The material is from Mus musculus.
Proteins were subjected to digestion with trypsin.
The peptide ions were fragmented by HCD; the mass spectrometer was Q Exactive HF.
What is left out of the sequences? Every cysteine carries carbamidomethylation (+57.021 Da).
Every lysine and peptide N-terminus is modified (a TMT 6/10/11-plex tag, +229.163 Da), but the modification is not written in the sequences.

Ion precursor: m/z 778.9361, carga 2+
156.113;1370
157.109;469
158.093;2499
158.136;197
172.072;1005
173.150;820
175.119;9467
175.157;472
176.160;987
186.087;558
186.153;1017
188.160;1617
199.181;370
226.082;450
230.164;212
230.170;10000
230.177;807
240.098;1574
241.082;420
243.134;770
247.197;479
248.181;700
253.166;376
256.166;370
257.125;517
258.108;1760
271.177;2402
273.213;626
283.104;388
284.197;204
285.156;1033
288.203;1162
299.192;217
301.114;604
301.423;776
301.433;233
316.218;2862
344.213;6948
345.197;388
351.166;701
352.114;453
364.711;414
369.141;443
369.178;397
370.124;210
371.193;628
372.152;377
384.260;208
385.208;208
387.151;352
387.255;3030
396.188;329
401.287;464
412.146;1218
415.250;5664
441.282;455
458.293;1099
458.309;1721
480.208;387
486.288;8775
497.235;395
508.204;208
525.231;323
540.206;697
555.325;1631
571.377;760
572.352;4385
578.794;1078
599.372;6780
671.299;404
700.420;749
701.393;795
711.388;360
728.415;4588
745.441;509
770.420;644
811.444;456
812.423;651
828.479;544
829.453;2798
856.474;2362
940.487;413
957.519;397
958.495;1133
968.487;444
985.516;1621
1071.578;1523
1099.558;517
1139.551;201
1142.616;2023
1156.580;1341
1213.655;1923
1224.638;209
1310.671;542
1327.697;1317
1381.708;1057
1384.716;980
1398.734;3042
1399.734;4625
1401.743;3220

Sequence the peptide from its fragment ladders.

Neutral mass 1555.858 Da (precursor m/z 778.9361, 2+).

Reading from the C-terminal end, the y series starts at water plus a proton (19.018):
y1 175.119: +156.101 = R
y2 288.203: +113.084 = L/I
y3 401.287: +113.084 = L/I
y4 458.309: +57.022 = G
y5 572.352: +114.043 = N
y6 701.393: +129.041 = E
y7 829.453: +128.060 = Q
y8 958.495: +129.042 = E
y9 1071.578: +113.083 = L/I
y10 1142.616: +71.038 = A
y11 1213.655: +71.039 = A
From the last y ion to the whole peptide (MH+): 343.21 = N with the terminal +229.16

b-ion series, N-terminus onward, starting at 1.007 (a proton):
b1 344.213: +343.206 = N with the terminal +229.16
b2 415.250: +71.037 = A
b3 486.288: +71.038 = A
b4 599.372: +113.084 = L/I
b5 728.415: +129.043 = E
b6 856.474: +128.059 = Q
b7 985.516: +129.042 = E
b8 1099.558: +114.042 = N
b9 1156.580: +57.022 = G
What remains between the final b ion and the whole peptide (MH+, less water)? 382.27 = a gap that this step does not resolve

For the matched peptide, NAALEQENGLLR, the calculated mass is 1555.852 Da. The ladders do not distinguish L from I.

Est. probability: 0.99
Identified fragments:
  157.109 y1-H2O
  158.093 y1-NH3
  172.072 internal NG
  175.119 y1
  230.170 tag ion
  240.098 internal EQ-H2O
  243.134 internal LE
  256.166 internal AAL
  258.108 internal EQ
  271.177 y2-NH3
  283.104 internal ENG-H2O
  284.197 internal GLL
  285.156 internal NGL
  288.203 y2
  301.114 internal ENG
  316.218 a1
  344.213 b1
  369.141 internal EQE-H2O
  371.193 internal LEQ
  372.152 internal QEN
  384.260 y3-NH3
  385.208 internal AALE
  387.151 internal EQE
  387.255 a2
  401.287 y3
  415.250 b2
  441.282 y4-NH3
  458.293 a3
  458.309 y4
  486.288 b3
  555.325 y5-NH3
  571.377 a4
  572.352 y5
  599.372 b4
  700.420 a5
  701.393 y6
  711.388 b5-NH3
  728.415 b5
  770.420 precursor-NH3^2+
  811.444 y7-H2O
  812.423 y7-NH3
  828.479 a6
  829.453 y7
  856.474 b6
  940.487 y8-H2O
  957.519 a7
  958.495 y8
  968.487 b7-NH3
  985.516 b7
  1071.578 y9
  1099.558 b8
  1139.551 b9-NH3
  1142.616 y10
  1156.580 b9
  1213.655 y11